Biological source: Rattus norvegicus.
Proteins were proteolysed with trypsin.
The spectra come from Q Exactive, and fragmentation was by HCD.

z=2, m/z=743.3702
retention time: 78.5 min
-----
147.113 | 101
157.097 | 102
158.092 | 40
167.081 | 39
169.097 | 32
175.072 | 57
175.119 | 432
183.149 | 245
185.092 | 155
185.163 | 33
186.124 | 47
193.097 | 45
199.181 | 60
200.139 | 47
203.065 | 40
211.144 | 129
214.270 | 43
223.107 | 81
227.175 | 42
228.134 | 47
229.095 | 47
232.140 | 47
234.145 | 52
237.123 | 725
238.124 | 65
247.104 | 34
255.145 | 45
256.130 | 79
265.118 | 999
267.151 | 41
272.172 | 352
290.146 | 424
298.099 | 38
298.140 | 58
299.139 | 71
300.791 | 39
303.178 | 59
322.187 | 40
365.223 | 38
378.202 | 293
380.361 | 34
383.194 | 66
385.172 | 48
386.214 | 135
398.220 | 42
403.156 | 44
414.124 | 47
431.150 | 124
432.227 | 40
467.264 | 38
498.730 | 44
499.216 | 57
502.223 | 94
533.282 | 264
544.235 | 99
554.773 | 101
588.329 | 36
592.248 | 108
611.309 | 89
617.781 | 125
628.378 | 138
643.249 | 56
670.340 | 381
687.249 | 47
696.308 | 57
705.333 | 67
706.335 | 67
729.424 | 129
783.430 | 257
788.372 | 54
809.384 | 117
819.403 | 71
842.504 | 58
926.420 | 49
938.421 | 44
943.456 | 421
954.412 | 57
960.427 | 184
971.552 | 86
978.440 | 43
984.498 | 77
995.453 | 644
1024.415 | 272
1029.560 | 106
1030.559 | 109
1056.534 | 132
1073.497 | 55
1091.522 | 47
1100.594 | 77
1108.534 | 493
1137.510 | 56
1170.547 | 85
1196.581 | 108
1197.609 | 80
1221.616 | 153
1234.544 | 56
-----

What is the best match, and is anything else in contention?
TYIIGELH[Carbamidomethyl]PDDR (prob. 90%)

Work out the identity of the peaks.
y1 at 175.119; y2 at 290.146; y4 at 502.223; y5 at 696.308; y6 at 809.384; y7 at 938.421; y8 at 995.453; y9 at 1108.534; y9²⁺ at 554.773; y10 at 1221.616; y10²⁺ at 611.309; b2 at 265.118; b3 at 378.202; b8 at 984.498; b10 at 1196.581; y1-NH3 at 158.092; y8-NH3 at 978.440; y9-NH3 at 1091.522; b2-H2O at 247.104; a2 at 237.123; internal II-CO at 199.181; internal II at 227.175

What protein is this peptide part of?
Cytochrome b5 (Cyb5a, P00173), residues 78 to 89 (shared; other genes: 1).

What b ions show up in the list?
b2, b3, b8 and b10.